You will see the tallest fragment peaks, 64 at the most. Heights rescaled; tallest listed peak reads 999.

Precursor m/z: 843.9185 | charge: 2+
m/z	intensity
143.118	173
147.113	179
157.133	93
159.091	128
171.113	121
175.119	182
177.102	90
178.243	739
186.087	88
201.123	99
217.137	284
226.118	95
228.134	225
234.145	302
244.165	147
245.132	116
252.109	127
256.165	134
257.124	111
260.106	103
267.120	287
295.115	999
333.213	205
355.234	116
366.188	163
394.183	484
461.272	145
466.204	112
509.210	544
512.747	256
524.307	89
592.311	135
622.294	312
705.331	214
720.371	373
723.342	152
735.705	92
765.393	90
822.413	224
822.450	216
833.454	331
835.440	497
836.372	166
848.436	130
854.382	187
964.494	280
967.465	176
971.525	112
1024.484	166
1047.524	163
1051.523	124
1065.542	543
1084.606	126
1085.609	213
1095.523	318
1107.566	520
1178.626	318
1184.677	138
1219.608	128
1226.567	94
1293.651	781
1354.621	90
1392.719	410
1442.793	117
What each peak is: int LG-CO = 143.118 | y(1)+ = 147.113 | int LG = 171.113 | int ML-CO = 217.137 | int QV = 228.134 | y(2)+ = 234.145 | int ML = 245.132 | int MQ = 260.106 | a(3)+ = 267.120 | b(3)+ = 295.115 | y(3)+ = 333.213 | a(4)+ = 366.188 | b(4)+ = 394.183 | y(4)+ = 461.272 | b(5)+ = 509.210 | b(10)++ = 512.747 | y(5)+ = 592.311 | b(6)+ = 622.294 | b(7)-H2O+ = 705.331 | y(7)+ = 720.371 | b(7)+ = 723.342 | y(14)++ = 765.393 | y(8)+ = 833.454 | b(8)-H2O+ = 836.372 | b(8)+ = 854.382 | y(9)+ = 964.494 | b(9)+ = 967.465 | b(10)+ = 1024.484 | y(10)-H2O+ = 1047.524 | y(10)+ = 1065.542 | b(11)+ = 1095.523 | y(11)+ = 1178.626 | b(12)+ = 1226.567 | y(12)+ = 1293.651 | b(13)+ = 1354.621 | y(13)+ = 1392.719
Call: (+43.01)-GGHVDLTMLGAMQVSK (highly likely)
Modified residues: carbamylation on the N-terminus | Elemental formula: C70H119N21O23S2 | Monoisotopic mass: 1685.8229 Da | Matched intensity: 66% | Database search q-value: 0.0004 | Taxon: Homo sapiens | Precursor neutral mass: 1685.822 Da | Stretches of unproven order: G1-G2

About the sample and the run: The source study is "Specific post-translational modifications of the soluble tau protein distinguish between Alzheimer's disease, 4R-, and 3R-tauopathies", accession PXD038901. This one is from Homo sapiens. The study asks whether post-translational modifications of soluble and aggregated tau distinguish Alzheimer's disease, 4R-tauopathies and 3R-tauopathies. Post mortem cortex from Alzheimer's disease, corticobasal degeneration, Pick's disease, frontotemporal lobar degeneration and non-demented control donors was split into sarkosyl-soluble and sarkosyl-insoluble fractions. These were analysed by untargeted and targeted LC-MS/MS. Sample conditions: material: post mortem brain cortex. Cleaved with trypsin. The peptide ions were fragmented by HCD; the mass spectrometer was Orbitrap Fusion Lumos.